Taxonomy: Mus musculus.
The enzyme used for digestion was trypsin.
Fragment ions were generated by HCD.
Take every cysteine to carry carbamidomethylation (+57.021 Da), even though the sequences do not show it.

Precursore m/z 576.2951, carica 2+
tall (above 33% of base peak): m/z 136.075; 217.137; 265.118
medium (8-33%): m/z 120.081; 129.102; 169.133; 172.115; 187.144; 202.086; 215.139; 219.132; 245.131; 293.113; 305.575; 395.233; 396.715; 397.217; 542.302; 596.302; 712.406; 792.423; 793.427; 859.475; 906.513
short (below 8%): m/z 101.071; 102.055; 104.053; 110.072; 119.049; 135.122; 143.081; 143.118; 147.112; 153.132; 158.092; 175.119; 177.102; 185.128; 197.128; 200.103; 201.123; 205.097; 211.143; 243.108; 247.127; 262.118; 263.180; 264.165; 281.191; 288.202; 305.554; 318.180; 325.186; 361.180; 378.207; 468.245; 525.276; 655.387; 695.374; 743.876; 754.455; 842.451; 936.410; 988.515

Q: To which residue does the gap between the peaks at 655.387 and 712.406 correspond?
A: Gap of 57.019 observed, consistent with residue mass 57.021 for glycine (G).

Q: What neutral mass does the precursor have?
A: It comes to 1150.576 Da, via (m/z − 1.00728) × 2.

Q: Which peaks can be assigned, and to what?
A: [(136.075, "Y immonium"), (265.118, "a2"), (293.113, "b2"), (120.081, "F immonium"), (859.475, "y7"), (542.302, "y4"), (712.406, "y6"), (395.233, "y3"), (281.191, "y2"), (264.165, "y2-NH3"), (102.055, "E immonium"), (378.207, "y3-NH3"), (525.276, "y4-NH3"), (135.122, "y1-H2O"), (695.374, "y6-NH3"), (655.387, "y5"), (318.180, "internal-FGI"), (262.118, "internal-FN"), (243.108, "internal-NQ"), (153.132, "y1"), (177.102, "internal-FG-CO"), (205.097, "internal-FG"), (101.071, "Q immonium"), (988.515, "y8"), (263.180, "y2-H2O"), (842.451, "y7-NH3")]

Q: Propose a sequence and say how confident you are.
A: YEFGIFNQK(+6) 99%

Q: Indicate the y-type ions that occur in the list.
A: y1, y2, y3, y4, y5, y6, y7 and y8.

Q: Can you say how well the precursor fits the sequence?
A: +0.2 ppm, based on a calculated m/z of 576.2950.

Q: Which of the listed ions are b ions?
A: b2.